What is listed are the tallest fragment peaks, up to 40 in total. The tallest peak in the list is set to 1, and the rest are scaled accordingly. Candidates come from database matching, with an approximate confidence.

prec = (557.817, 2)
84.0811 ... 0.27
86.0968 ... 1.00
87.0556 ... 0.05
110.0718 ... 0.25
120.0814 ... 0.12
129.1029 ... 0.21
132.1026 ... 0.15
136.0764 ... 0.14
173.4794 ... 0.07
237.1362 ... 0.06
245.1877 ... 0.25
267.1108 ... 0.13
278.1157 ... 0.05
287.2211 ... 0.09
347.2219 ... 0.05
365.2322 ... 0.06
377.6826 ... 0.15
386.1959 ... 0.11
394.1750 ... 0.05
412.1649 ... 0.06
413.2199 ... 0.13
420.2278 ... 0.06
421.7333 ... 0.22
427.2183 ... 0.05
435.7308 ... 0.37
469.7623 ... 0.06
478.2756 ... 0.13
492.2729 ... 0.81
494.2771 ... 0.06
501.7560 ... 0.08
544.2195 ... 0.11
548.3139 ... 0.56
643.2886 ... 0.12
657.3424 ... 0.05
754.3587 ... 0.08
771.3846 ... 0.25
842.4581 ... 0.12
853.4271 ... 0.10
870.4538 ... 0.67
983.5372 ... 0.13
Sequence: KVHEYNVLL - confident
PTMs: none
Elemental formula: C52H83N13O14
Monoisotopic mass: 1113.6182 Da
Intensity explained: 74%
Bond coverage: 6 of 8
Source protein: Alpha-2-macroglobulin receptor-associated protein (LRPAP1, P30533)
Position in protein: 182-190
Species: Homo sapiens
Measured neutral mass: 1113.619 Da
Assignments: 132.10 is y1, 245.19 is y2, 365.23 is b3, 494.28 is b4, 657.34 is b5, 771.38 is b6, 386.20 is b6++, 870.45 is b7, 435.73 is b7++, 983.54 is b8, 492.27 is b8++, 347.22 is b3-H2O, 754.36 is b6-NH3, 377.68 is b6-NH3++, 853.43 is b7-NH3, 427.22 is b7-NH3++, 842.46 is a7, 237.14 is VH internal, 267.11 is HE internal, 278.12 is YN internal, 544.22 is HEYN internal, 84.08 is K-NH3 immonium, 86.10 is L/I immonium, 87.06 is N immonium, 110.07 is H immonium, 136.08 is Y immonium

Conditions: Taxonomy: Homo sapiens. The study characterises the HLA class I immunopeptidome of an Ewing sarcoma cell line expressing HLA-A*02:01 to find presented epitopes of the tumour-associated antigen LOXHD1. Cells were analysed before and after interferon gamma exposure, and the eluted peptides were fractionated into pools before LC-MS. Experimental condition: run type: fraction series; strain: SK-N-MC expressing HLA-A*02:01; material: cells; health: Ewing sarcoma; treatment: interferon gamma; dose: 100 IU/mL; time: 24 h; extract: HLA class I peptides (bb7.2 immunoprecipitation); fraction: 1. Take into account that no protease digestion was applied to these peptides. Mass spectrometer: Orbitrap Fusion. Fragmentation method: HCD.